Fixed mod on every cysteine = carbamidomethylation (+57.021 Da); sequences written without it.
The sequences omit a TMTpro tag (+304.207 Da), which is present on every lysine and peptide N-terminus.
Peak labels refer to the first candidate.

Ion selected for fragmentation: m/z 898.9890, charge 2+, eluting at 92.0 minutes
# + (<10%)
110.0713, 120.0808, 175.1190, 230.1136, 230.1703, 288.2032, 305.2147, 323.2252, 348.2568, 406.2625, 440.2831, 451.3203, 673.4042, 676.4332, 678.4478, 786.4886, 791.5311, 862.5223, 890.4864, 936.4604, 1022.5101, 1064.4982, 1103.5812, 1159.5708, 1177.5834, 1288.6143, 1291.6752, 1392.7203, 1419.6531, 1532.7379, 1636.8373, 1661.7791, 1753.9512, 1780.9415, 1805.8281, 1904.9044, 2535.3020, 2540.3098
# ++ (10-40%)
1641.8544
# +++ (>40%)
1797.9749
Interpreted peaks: 120.0808 is imm. F, 175.1190 is y_1, 305.2147 is whole tag, 406.2625 is b_1, 862.5223 is b_5, 1064.4982 is y_10, 1159.5708 is y_11-H2O, 1177.5834 is y_11
Proposed peptide: TTLLEGFAGVEEAR (90%)
PTMs: only the fixed ones | Elemental formula: C73[13C]7H130N18[15N]2O26 | Monoisotopic mass: 1795.9641 Da | Explained intensity: 6% | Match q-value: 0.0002 | Species: Rattus norvegicus | Neutral mass: 1795.963 Da

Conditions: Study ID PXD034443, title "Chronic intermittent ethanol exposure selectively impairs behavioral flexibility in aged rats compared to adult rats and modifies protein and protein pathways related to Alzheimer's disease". Sample: Rattus norvegicus. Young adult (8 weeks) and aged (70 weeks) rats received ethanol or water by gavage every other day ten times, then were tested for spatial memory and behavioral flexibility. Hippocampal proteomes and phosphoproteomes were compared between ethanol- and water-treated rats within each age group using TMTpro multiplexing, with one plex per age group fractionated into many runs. Sample details: material: hippocampus; time: young adult (8 weeks old at start); tmt mix: ethanol gavage and water gavage rats; fraction: 1. Cleaved with trypsin. The data come from Q Exactive HF.